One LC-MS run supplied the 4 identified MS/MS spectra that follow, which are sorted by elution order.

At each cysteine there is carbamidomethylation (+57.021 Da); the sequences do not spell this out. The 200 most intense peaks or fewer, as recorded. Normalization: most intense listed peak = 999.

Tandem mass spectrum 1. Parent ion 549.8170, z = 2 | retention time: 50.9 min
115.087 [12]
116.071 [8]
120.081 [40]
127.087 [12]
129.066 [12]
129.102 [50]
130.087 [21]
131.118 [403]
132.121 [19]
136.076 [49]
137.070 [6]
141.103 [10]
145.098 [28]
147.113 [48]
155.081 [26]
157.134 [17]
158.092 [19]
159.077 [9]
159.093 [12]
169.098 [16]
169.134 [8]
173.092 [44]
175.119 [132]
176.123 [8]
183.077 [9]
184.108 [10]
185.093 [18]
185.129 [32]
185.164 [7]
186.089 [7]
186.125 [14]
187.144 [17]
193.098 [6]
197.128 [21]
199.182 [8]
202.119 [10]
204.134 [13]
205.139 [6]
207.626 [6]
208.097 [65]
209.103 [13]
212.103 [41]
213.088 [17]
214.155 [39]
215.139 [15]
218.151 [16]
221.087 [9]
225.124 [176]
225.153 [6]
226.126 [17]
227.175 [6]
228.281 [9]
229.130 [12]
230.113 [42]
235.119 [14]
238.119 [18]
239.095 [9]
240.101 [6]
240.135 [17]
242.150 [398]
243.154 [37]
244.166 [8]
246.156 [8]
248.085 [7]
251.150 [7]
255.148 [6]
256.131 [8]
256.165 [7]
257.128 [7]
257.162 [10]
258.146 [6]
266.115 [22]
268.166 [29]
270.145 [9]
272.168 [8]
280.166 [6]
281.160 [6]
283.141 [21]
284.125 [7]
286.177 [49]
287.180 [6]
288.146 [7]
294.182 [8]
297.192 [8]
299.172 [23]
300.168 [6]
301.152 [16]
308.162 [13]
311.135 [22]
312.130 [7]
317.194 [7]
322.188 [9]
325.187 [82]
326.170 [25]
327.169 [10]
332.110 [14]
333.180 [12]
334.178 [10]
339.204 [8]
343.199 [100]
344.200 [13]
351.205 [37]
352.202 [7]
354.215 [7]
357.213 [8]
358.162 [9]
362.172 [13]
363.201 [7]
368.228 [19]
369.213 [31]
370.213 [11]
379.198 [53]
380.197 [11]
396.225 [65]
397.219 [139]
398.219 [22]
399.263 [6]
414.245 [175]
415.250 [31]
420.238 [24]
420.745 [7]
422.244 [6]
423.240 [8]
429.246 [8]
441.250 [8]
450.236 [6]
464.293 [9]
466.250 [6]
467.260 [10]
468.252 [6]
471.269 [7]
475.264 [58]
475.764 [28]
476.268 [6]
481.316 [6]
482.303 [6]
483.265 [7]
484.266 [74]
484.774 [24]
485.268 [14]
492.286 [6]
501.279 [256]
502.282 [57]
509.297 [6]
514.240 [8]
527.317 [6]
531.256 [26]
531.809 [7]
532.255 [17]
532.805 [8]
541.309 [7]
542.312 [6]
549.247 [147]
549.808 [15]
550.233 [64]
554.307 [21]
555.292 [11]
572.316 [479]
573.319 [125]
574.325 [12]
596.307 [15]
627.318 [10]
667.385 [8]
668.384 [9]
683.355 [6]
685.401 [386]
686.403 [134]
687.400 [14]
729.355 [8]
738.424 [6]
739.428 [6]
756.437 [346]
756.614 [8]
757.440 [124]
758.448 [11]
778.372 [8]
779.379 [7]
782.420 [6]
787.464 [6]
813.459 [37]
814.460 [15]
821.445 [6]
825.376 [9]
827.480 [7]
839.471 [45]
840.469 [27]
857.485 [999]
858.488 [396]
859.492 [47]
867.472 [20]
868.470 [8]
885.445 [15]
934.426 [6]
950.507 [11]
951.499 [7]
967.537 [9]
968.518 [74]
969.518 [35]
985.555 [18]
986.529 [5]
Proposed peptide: LQTALASPAAR (prob. 0.99)
Formula: C47H83N15O15
Error: +0.1 ppm
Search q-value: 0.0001
Peak identities: y1+ +R = 175.119 | y2+ +A = 246.156 | y3+ +A = 317.194 | y4+ +P = 414.245 | y5+ +S = 501.279 | y6+ +A = 572.316 | y8+ +AL = 756.437 | y9+ +T = 857.485 | y9++ = 429.246 | b2+ +LQ = 242.150 | b3+ +T = 343.199 | b5+ +AL = 527.317 | y1-NH3+ = 158.092 | y2-NH3+ = 229.130 | y3-NH3+ = 300.168 | y4-NH3+ = 397.219 | y5-H2O+ = 483.265 | y6-H2O+ = 554.307 | y6-NH3+ = 555.292 | y8-H2O+ = 738.424 | y9-H2O+ = 839.471 | y9-H2O++ = 420.238 | y10-H2O+ = 967.537 | y10-NH3+ = 968.518 | y10-H2O++ = 484.266 | b2-NH3+ = 225.124 | b3-H2O+ = 325.187 | b3-NH3+ = 326.170 | b4-H2O+ = 396.225 | b7-H2O+ = 667.385 | a2+ = 214.155 | precursor-NH3++ = 541.309 | internal PA-CO = 141.103 | internal TA-CO = 145.098 | internal TA-H2O = 155.081 | internal AL-CO = 157.134 | internal AS = 159.077 | internal PA = 169.098 | internal TA = 173.092 | internal SP = 185.093 | internal AL = 185.129 | internal QT-CO = 202.119 | internal QT-H2O = 212.103 | internal QT = 230.113 | internal ASP-H2O = 238.119 | internal PAA = 240.135 | internal ASP = 256.131 | internal ALA = 256.165 | internal TAL-H2O = 268.166 | internal QTA-H2O = 283.141 | internal TAL = 286.177 | internal QTA = 301.152 | internal ASPA = 327.169 | internal TALA = 357.213 | internal LASP = 369.213 | y1+ 13C = 176.123 | b2-NH3+ 13C = 226.126 | b2+ 13C = 243.154 | internal TAL 13C = 287.180 | b3+ 13C = 344.200 | internal LASP 13C = 370.213 | y4-NH3+ 13C = 398.219 | y4+ 13C = 415.250 | y5+ 13C = 502.282 | y6+ 13C = 573.319 | y6+ 13C2 = 574.325 | y8+ 13C = 757.440 | y8+ 13C2 = 758.448 | y9-H2O+ 13C = 840.469 | y9+ 13C = 858.488 | y9+ 13C2 = 859.492 | y10-NH3+ 13C = 969.518

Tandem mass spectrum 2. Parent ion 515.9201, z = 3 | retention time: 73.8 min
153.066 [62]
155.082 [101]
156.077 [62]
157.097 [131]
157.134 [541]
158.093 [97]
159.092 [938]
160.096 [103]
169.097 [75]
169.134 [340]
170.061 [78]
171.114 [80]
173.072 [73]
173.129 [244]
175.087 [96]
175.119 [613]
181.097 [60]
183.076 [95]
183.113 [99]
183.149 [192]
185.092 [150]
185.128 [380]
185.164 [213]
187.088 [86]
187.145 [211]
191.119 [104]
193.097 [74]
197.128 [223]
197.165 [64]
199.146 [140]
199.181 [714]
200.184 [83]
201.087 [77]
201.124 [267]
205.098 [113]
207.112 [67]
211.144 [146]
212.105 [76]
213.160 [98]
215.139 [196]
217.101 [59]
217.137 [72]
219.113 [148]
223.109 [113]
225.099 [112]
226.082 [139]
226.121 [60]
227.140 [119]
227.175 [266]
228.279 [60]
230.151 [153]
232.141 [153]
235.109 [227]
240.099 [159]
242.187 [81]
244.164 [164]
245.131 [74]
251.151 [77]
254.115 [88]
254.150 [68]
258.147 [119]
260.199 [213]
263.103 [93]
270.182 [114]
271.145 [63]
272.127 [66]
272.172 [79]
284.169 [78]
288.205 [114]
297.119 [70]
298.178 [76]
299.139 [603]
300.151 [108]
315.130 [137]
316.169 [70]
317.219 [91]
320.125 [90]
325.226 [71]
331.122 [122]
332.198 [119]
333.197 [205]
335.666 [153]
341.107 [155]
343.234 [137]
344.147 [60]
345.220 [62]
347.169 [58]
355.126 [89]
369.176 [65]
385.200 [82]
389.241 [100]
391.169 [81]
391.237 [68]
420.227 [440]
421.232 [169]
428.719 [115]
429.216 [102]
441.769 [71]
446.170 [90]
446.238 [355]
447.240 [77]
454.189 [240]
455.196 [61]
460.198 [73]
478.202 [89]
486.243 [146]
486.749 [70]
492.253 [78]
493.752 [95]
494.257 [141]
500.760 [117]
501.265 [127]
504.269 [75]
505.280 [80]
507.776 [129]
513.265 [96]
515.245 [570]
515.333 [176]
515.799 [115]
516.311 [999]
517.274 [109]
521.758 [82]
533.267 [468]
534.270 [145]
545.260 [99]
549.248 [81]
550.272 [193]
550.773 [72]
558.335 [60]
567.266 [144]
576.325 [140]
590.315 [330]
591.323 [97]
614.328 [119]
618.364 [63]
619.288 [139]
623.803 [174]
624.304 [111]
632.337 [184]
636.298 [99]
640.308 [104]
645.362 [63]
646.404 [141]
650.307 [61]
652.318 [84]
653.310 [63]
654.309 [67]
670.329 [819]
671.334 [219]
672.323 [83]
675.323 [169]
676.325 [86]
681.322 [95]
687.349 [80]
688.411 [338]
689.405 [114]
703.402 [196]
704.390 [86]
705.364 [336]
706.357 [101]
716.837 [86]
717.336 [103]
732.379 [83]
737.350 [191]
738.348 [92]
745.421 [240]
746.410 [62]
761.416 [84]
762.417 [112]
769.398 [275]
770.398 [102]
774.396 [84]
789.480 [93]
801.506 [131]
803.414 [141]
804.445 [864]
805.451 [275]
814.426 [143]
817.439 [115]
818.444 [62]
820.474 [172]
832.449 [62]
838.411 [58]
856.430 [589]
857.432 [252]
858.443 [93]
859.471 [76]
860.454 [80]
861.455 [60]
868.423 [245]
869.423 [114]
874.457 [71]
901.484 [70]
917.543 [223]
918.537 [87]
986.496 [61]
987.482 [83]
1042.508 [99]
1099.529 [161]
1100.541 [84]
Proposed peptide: IADFGWSVHSPSSR (prob. 0.99)
Formula: C69H100N20O21
Error: +0.8 ppm
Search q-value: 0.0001
Peak identities: y1+ +R = 175.119 | y4+ +PSS = 446.238 | y5+ +S = 533.267 | y6+ +H = 670.329 | y6++ = 335.666 | y7+ +V = 769.398 | y7++ = 385.200 | y8+ +S = 856.430 | y8++ = 428.719 | y9+ +W = 1042.508 | y9++ = 521.758 | y10+ +G = 1099.529 | y10++ = 550.272 | y11++ +F = 623.803 | y12++ +D = 681.322 | y13++ +A = 716.837 | b2+ +IA = 185.128 | b3+ +D = 300.151 | y1-NH3+ = 158.093 | y6-H2O+ = 652.318 | y6-NH3+ = 653.310 | y8-H2O+ = 838.411 | b5-H2O+ = 486.243 | b6-H2O+ = 672.323 | a2+ = 157.134 | internal SPS-H2O = 254.115 | internal SPS = 272.127 | internal DFG = 320.125 | imm(W) = 159.092 | imm(W) 13C = 160.096 | y4+ 13C = 447.240 | y5+ 13C = 534.270 | y10++ 13C = 550.773 | y11++ 13C = 624.304 | y6+ 13C = 671.334 | y13++ 13C = 717.336 | y7+ 13C = 770.398 | y8+ 13C = 857.432 | y10+ 13C = 1100.541

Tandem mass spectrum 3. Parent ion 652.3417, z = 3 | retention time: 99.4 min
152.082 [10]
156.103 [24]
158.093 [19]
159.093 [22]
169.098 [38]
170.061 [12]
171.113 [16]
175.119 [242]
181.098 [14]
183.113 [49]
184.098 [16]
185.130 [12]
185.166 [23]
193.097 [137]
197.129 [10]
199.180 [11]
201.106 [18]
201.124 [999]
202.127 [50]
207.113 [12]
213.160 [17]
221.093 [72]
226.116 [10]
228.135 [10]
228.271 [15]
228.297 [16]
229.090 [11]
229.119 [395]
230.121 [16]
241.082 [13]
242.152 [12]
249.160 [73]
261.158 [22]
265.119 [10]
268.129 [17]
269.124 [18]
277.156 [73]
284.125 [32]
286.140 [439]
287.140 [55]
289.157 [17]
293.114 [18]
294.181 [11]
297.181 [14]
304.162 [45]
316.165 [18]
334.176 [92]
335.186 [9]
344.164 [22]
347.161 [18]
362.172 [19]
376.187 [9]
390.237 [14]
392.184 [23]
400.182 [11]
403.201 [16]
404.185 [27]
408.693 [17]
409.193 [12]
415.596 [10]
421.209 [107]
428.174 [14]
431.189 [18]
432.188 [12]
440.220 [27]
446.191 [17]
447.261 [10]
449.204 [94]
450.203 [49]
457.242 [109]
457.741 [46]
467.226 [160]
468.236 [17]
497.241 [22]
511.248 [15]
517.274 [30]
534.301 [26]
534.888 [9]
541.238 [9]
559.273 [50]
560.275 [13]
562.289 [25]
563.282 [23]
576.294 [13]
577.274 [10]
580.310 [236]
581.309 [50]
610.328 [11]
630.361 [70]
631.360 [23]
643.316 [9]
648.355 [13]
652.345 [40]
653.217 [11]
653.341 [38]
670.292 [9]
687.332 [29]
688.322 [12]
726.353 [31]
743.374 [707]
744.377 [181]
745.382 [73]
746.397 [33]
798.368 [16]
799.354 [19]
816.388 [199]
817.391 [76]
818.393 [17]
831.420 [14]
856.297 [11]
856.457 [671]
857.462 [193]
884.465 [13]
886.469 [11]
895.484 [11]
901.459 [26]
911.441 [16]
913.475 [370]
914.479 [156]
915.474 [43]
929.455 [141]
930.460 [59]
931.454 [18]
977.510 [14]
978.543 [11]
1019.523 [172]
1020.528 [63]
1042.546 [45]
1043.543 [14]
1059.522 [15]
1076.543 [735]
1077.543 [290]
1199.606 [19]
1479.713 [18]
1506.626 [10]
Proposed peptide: KSDDLQELIPADLNIDR (prob. 0.98)
Formula: C83H139N23O31
Error: +1.3 ppm
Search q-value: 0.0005
Peak identities: y1+ +R = 175.119 | y4+ +NID = 517.274 | y5+ +L = 630.361 | y8+ +PAD = 913.475 | y8++ = 457.242 | b4+ = 446.191 | b5+ +L = 559.273 | b6+ +Q = 687.332 | b7++ +E = 408.693 | b8+ +L = 929.455 | b9+ +I = 1042.546 | y1-NH3+ = 158.093 | b4-H2O+ = 428.174 | b7-H2O+ = 798.368 | b7-NH3+ = 799.354 | b7-NH3++ = 400.182 | b8-H2O+ = 911.441 | a8+ = 901.459 | precursor+++ = 652.345 | b7++ 13C = 409.193 | y8++ 13C = 457.741 | b5+ 13C = 560.275 | y5+ 13C = 631.360 | y8+ 13C = 914.479 | b8+ 13C = 930.460 | b9+ 13C = 1043.543
Likely co-fragmented peptide: DLGYLYLYER, 2+, precursor 652.83. Ions: b2+ = 229.119 | b3+ = 286.140 | y2+ = 304.162 | b4+ = 449.204 | y3+ = 467.226 | b5+ = 562.289 | y4+ = 580.310 | y5+ = 743.374 | y6+ = 856.457 | y7+ = 1019.523 | y8+ = 1076.543

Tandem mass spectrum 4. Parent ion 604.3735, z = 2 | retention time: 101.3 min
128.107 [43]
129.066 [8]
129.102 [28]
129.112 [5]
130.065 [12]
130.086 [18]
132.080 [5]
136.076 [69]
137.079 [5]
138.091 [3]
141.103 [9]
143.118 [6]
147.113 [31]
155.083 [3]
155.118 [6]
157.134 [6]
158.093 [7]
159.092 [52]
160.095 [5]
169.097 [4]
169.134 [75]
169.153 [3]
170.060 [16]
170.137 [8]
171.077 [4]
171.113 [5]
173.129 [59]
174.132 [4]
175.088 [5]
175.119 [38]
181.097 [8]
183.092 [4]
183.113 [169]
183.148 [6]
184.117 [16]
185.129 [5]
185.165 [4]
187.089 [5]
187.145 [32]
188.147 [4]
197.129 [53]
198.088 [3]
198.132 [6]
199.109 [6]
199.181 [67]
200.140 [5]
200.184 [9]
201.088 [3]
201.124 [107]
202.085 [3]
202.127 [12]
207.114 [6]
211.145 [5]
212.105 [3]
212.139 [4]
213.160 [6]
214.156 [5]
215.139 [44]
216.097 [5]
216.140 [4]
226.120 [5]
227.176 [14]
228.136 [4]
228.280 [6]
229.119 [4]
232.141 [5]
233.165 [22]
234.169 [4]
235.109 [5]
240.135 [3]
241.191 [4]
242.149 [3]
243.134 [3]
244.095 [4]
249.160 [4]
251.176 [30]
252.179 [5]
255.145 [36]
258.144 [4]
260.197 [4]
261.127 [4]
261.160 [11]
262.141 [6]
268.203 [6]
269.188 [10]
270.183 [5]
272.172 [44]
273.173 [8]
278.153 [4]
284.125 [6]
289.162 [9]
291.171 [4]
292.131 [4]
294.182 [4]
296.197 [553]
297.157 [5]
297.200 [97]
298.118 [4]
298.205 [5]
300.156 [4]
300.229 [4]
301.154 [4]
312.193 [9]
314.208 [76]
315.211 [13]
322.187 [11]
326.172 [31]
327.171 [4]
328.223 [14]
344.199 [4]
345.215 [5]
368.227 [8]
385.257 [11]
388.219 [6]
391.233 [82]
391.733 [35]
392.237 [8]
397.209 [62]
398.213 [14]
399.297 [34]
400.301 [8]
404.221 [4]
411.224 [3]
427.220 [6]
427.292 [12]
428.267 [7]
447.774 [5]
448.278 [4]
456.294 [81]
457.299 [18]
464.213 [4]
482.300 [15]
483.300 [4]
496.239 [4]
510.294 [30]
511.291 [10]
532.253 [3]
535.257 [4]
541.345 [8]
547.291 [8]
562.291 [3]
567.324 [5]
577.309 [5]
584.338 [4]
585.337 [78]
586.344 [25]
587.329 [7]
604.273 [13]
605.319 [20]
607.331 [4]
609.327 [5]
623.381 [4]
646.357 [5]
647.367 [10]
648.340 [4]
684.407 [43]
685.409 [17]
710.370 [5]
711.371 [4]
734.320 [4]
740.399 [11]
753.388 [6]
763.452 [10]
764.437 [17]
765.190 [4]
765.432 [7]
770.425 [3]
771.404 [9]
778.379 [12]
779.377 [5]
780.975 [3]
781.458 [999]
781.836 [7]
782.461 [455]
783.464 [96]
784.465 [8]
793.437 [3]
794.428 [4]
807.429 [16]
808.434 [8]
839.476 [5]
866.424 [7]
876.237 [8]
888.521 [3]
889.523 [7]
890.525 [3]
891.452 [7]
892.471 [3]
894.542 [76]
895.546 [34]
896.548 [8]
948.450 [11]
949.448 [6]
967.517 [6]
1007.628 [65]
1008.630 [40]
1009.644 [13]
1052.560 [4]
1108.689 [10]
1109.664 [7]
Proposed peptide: VTLIPVEALPR (prob. 0.99)
Formula: C56H98N14O15
Error: -1.0 ppm
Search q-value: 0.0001
Peak identities: y1+ +R = 175.119 | y2+ +P = 272.172 | y3+ +L = 385.257 | y4+ +A = 456.294 | y5+ +E = 585.337 | y6+ +V = 684.407 | y7+ +P = 781.458 | y7++ = 391.233 | y8+ +I = 894.542 | y8++ = 447.774 | y9+ +L = 1007.628 | b2+ +VT = 201.124 | b3+ +L = 314.208 | b4+ +I = 427.292 | y1-NH3+ = 158.093 | y2-NH3+ = 255.145 | y3-NH3+ = 368.227 | y5-H2O+ = 567.324 | y7-H2O+ = 763.452 | y7-NH3+ = 764.437 | b2-H2O+ = 183.113 | b3-H2O+ = 296.197 | a2+ = 173.129 | a4+ = 399.297 | internal AL-CO = 157.134 | internal PV-CO = 169.134 | internal AL = 185.129 | internal TL-CO = 187.145 | internal PV = 197.129 | internal LI-CO = 199.181 | internal EA = 201.088 | internal IP = 211.145 | internal TL = 215.139 | internal LI = 227.176 | internal VE = 229.119 | internal VEA = 300.156 | internal PVE = 326.172 | internal TLI = 328.223 | internal PVEA = 397.209 | internal EALP = 411.224 | internal PVEAL = 510.294 | imm(R) = 129.112 | internal PV-CO 13C = 170.137 | a2+ 13C = 174.132 | b2-H2O+ 13C = 184.117 | internal TL-CO 13C = 188.147 | internal PV 13C = 198.132 | internal LI-CO 13C = 200.184 | b2+ 13C = 202.127 | y2+ 13C = 273.173 | b3-H2O+ 13C = 297.200 | b3-H2O+ 13C2 = 298.205 | b3+ 13C = 315.211 | y7++ 13C = 391.733 | y7++ 13C2 = 392.237 | internal PVEA 13C = 398.213 | a4+ 13C = 400.301 | y8++ 13C = 448.278 | y4+ 13C = 457.299 | y5+ 13C = 586.344 | y6+ 13C = 685.409 | y7+ 13C = 782.461 | y7+ 13C2 = 783.464 | y7+ 13C3 = 784.465 | y8+ 13C = 895.546 | y8+ 13C2 = 896.548 | y9+ 13C = 1008.630

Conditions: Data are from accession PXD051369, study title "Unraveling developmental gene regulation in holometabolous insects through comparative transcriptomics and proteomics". Species of origin: Bombyx mori. Conditions of this sample: material: whole animal; time: egg, freshly laid (white); stage: egg. The sample was digested using trypsin. Mass spectrometer: Orbitrap Exploris 480. Fragmentation method: HCD.